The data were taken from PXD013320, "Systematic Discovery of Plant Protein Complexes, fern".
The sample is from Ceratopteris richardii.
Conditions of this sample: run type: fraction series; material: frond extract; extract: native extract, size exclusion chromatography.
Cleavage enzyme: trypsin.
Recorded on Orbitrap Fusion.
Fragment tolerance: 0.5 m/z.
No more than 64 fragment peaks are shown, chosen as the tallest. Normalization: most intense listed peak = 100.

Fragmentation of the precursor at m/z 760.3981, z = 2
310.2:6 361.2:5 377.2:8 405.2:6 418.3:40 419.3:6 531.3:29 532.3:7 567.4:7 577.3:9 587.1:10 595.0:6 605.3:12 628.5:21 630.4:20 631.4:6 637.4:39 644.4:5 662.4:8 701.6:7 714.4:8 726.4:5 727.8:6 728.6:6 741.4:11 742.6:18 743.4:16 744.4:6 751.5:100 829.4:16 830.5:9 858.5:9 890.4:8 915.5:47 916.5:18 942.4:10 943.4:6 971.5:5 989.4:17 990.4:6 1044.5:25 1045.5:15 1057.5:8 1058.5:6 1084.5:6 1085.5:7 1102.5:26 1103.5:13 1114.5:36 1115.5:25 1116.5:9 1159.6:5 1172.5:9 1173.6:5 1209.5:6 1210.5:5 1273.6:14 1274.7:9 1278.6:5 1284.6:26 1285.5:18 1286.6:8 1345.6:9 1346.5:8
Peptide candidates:
1. VFTQEGVEVLGWR, 99%
Formula: C70H106N18O20 | Calculated mass: 1518.7831 Da | Precursor mass error: -0.9 ppm | Bonds covered: 10 of 12 | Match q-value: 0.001 | Taxon: Ceratopteris richardii
Peak labels:
precursor-H2O++: 751.5
y8+: 915.5
y3+: 418.3
y11++: 637.4
y4+: 531.3
b10+: 1102.5
y9+: 1044.5
y11-H2O++: 628.5
y5+: 630.4
y8+ isotope: 916.5
b9+: 989.4
b7-H2O+: 743.4
y9+ isotope: 1045.5
y11+: 1273.6
b10+ isotope: 1103.5
b5+: 605.3
y6-H2O+: 741.4
b5-H2O+ or y10++: 587.1
b12+: 1345.6
a5+: 577.3
y10+: 1172.5
y11+ isotope: 1274.7
y7+: 858.5
b12+ isotope: 1346.5
b8+: 890.4
b6+: 662.4
b10-NH3+: 1085.5
y4+ isotope: 532.3
y3+ isotope: 419.3
b10-H2O+: 1084.5
y5+ isotope: 631.4
b9+ isotope: 990.4
b9-H2O+: 971.5
b6-H2O+: 644.4
b11+: 1159.6
y2+: 361.2
y10+ isotope: 1173.6